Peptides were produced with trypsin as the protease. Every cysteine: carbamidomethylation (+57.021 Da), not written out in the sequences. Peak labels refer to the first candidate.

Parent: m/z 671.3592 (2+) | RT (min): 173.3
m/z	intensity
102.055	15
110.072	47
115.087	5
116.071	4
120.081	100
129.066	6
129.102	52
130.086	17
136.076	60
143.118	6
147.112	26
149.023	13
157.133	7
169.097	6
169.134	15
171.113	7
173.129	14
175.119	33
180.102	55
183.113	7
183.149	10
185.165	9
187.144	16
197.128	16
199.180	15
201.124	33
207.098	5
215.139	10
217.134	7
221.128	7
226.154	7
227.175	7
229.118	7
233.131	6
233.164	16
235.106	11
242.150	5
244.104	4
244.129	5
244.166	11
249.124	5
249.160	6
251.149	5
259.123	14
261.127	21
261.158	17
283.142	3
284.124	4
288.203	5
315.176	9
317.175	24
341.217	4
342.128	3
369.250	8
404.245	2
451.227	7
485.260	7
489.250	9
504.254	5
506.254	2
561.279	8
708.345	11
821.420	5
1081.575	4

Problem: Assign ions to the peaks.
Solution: 147.112 is y1 +K; 261.158 is y2 +N; 504.254 is y4 +WG; 561.279 is y5 +G; 708.345 is y6 +F; 821.420 is y7 +I; 261.127 is b2 +LM[Oxidation]; 1081.575 is b9; 129.102 is y1-H2O; 130.086 is y1-NH3; 244.129 is y2-NH3; 197.128 is b2-CH4SO; 233.131 is a2; 120.081 is imm. F

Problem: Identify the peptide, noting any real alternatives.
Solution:
1. LM[Oxidation]IFIFGWGNK (prob. 0.90)

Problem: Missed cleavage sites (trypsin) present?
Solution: Zero.

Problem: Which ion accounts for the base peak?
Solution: The identity of the m/z 120.081 peak is imm. F: the immonium ion of phenylalanine.

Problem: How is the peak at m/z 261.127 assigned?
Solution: m/z: 261.127 | Ion: b2 | Description: the first 2 residues (LM), charge 1+